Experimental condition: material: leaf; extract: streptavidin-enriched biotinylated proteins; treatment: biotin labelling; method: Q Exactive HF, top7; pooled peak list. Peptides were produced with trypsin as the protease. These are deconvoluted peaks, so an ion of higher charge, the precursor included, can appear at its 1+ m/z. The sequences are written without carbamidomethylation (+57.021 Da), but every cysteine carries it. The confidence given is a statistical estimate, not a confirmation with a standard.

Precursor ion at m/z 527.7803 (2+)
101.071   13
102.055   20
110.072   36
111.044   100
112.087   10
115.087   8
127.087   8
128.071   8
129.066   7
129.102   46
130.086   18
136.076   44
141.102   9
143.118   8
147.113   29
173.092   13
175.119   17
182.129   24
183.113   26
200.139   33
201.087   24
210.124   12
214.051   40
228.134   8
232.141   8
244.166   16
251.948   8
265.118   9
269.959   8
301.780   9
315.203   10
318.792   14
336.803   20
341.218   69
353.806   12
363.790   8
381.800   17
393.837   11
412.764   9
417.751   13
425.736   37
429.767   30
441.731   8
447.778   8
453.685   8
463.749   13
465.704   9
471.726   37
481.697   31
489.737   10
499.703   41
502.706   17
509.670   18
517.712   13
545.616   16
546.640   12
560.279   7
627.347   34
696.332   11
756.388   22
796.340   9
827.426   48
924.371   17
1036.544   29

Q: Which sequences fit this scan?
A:
1. QVAEATNPPK (confidence 99%)

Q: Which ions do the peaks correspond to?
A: 101.071 [a1] | 102.055 [imm(E)] | 129.102 [y1-H2O] | 130.086 [y1-NH3] | 147.113 [y1] | 200.139 [a2] | 210.124 [b2-H2O] | 228.134 [b2] | 244.166 [y2] | 341.218 [y3] | 463.749 [y9²⁺] | 627.347 [y6] | 696.332 [b7-H2O] | 756.388 [y7] | 827.426 [y8]

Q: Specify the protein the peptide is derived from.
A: Probable ADP-ribosylation factor GTPase-activating protein AGD5 (LOC104211011, A0A1U7UZY7, Nicotiana sylvestris), residues 219 to 228; the same sequence is also encoded elsewhere (other genes: 1).

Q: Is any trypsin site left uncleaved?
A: Missed cleavages: none.

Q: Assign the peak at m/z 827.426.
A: It is y8 at m/z 827.426: the last 8 residues (AEATNPPK), charge 1+.